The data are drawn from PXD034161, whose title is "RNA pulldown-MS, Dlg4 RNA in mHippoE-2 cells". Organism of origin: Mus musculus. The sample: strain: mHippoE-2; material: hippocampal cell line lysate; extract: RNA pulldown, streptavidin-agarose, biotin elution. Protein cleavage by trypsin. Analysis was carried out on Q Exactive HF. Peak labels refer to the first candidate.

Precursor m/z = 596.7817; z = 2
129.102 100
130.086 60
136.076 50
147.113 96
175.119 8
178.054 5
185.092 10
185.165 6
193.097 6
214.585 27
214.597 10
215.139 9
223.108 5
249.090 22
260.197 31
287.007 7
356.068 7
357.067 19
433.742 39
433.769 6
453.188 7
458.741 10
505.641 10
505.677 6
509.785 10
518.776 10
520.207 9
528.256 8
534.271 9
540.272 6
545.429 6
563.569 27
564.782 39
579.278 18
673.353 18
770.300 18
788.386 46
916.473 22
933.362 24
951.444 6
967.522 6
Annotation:
  147.11 y_1 +K
  260.20 y_2 +L
  673.35 y_5 +YSY
  788.39 y_6 +D
  916.47 y_7 +K
  458.74 y_7^2
  520.21 b_4
  770.30 b_6 +YS
  933.36 b_7 +Y
  129.10 y_1-18
  130.09 y_1-17
  249.09 a_2
  564.78 precursor-64^2
  136.08 imm. Y
Proposed sequence: M[Oxidation]EKDYSYLK [99%]
PTMs: oxidation on M1
Molecular formula: C53H81N11O18S
Precursor mass error: +0.6 ppm
Intensity explained: 65%
Bond coverage: 6 of 8
Protein: Cytospin-B (Specc1, Q5SXY1)
Protein positions: 622-630
Species: Mus musculus
Order taken from the database: M1-E2, Y5-S6